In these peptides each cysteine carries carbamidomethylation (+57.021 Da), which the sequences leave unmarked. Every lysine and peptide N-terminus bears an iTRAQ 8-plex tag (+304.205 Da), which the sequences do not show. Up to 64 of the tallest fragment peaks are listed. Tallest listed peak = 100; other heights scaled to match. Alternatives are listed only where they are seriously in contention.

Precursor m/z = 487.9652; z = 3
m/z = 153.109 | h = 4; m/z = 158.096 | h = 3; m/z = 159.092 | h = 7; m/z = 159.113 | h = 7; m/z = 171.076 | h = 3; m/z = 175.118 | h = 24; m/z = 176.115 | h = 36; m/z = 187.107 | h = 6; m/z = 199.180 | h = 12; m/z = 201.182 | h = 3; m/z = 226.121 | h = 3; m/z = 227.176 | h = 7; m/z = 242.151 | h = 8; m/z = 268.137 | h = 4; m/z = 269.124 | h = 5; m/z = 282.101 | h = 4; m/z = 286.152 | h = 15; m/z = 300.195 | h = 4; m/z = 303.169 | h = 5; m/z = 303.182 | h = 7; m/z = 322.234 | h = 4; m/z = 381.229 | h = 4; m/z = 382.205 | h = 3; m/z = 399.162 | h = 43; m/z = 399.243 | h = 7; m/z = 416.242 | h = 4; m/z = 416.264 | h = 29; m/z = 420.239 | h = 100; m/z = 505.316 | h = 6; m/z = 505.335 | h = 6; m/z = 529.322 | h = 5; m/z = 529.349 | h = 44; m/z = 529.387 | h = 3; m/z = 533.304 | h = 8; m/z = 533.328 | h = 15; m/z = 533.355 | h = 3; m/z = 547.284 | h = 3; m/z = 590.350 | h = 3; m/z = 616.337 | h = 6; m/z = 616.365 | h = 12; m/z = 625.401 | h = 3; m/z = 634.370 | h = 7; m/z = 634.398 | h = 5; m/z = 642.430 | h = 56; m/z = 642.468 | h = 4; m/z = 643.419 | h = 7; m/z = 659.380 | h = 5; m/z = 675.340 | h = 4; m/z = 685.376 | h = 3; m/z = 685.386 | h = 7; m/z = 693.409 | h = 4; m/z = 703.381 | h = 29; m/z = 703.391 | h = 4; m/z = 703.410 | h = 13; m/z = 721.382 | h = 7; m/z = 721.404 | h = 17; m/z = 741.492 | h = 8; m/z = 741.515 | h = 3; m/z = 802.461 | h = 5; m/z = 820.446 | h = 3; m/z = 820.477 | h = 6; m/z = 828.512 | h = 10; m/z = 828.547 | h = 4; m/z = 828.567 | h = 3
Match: DLTSVLILQR, probability 0.99
Calculated monoisotopic mass: 1460.8869 Da | Cleavages seen: 9 of 9 | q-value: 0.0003 | Species: Felis catus | Precursor neutral mass: 1460.874 Da | Order not fixed by the main ion series: none
Ions assigned: {"159.113": "int SV-CO", "175.118": "y_1+", "187.107": "int SV", "199.180": "int LI-CO", "227.176": "int LI", "242.151": "int LQ", "286.152": "y_2-NH3+", "303.182": "y_2+", "416.264": "y_3+", "420.239": "b_1+", "505.335": "a_2+", "529.349": "y_4+", "533.328": "b_2+", "616.365": "b_3-H2O+", "625.401": "y_5-NH3+", "634.370": "b_3+", "642.430": "y_5+", "693.409": "a_4+", "703.391": "b_4-H2O+", "721.404": "b_4+", "741.492": "y_6+", "802.461": "b_5-H2O+", "820.477": "b_5+"}

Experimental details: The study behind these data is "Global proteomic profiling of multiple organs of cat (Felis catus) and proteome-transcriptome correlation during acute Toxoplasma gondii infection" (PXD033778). The biological source of the sample is Felis catus. Recorded for this sample: time: 7 days post-infection. Proteolysis was carried out with trypsin. Measurements were performed with TripleTOF 5600 as the instrument.